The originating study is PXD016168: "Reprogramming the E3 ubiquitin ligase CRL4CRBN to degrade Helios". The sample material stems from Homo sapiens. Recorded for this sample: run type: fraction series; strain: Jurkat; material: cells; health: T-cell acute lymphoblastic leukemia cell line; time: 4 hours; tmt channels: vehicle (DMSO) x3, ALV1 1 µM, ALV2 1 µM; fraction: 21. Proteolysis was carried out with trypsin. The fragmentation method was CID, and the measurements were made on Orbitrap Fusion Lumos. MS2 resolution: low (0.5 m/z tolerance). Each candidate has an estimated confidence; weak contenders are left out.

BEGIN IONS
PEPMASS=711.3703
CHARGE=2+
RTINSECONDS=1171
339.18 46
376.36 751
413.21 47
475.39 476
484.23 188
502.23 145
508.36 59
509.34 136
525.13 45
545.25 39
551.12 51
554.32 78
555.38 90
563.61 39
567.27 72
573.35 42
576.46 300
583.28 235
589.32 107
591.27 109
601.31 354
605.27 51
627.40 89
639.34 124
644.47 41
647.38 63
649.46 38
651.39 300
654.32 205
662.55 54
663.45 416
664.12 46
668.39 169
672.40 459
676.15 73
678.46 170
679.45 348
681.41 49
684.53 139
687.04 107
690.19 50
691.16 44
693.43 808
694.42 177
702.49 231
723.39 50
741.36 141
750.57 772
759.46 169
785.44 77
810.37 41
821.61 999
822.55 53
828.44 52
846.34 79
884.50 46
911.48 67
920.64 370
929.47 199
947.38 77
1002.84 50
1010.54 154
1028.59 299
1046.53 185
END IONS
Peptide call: EDEGAVASSTVK[TMT6plex] (secure, 99%)
PTMs: a TMT 6/10/11-plex tag on K12
Mass error: +0.8 ppm
Matched intensity: 64%
Protein match: CXXC-type zinc finger protein 1 (CXXC1, Q9P0U4)
Location: 256-267
Precursor neutral mass: 1420.726 Da
Order taken from the database: E1-D2, E3-A5
Assignments: y1+ +K[TMT6plex] (376.36); y2+ +V (475.39); y3+ +T (576.46); y4+ +S (663.45); y5+ +S (750.57); y6+ +A (821.61); y7+ +V (920.64); y10++ +EGA (589.32); b5+ (502.23); b6+ +V (601.31); b7+ +A (672.40); b8+ +S (759.46); b9+ +S (846.34); b10+ +T (947.38); b11+ +V (1046.53); b4-H2O+ (413.21); b5-H2O+ (484.23); b6-H2O+ (583.28); b7-H2O+ (654.32); b8-H2O+ (741.36); b9-H2O+ (828.44); b10-H2O+ (929.47); b11-H2O+ (1028.59); a6+ (573.35); p-H2O++ (702.49); y6+ M+1 (822.55)